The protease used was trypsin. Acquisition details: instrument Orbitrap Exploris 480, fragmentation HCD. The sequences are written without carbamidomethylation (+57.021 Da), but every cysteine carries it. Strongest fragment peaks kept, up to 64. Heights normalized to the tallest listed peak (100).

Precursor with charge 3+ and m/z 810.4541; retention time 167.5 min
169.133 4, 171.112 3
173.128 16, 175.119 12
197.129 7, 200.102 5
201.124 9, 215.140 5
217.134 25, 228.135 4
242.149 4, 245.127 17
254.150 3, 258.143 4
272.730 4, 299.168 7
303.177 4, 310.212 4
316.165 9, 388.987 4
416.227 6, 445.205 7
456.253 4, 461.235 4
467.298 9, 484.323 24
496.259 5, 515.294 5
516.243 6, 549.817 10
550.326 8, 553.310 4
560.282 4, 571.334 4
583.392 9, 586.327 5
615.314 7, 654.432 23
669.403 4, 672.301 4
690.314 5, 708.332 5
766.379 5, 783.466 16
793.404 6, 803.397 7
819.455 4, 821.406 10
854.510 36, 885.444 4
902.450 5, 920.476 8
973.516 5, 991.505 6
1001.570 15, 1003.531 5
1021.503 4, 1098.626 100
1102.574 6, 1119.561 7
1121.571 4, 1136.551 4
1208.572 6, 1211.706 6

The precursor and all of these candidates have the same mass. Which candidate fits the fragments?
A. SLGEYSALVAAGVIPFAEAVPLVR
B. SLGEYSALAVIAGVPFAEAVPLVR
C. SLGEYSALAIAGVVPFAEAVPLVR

A, peptide SLGEYSALVAAGVIPFAEAVPLVR. Matched b and y ions stand at 17 for A, 14 for B and 13 for C.

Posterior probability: 99%
Labelled peaks: 169.133 internal VP-CO, 171.112 internal LG, 173.128 a2, 175.119 y1, 197.129 internal VP, 200.102 internal AAG, 201.124 b2, 217.134 internal PF-CO, 228.135 internal AGV, 242.149 internal VAA, 245.127 internal PF, 258.143 b3, 299.168 internal VAAG, 310.212 internal VIP, 316.165 internal PFA, 445.205 internal PFAE, 467.298 y4-NH3, 484.323 y4, 516.243 internal PFAEA, 549.817 y10++, 583.392 y5, 615.314 internal PFAEAV, 654.432 y6, 690.314 b7-H2O, 708.332 b7, 783.466 y7, 793.404 a8, 803.397 b8-H2O, 821.406 b8, 854.510 y8, 902.450 b9-H2O, 920.476 b9, 973.516 b10-H2O, 991.505 b10, 1001.570 y9, 1098.626 y10, 1119.561 b12, 1211.706 y11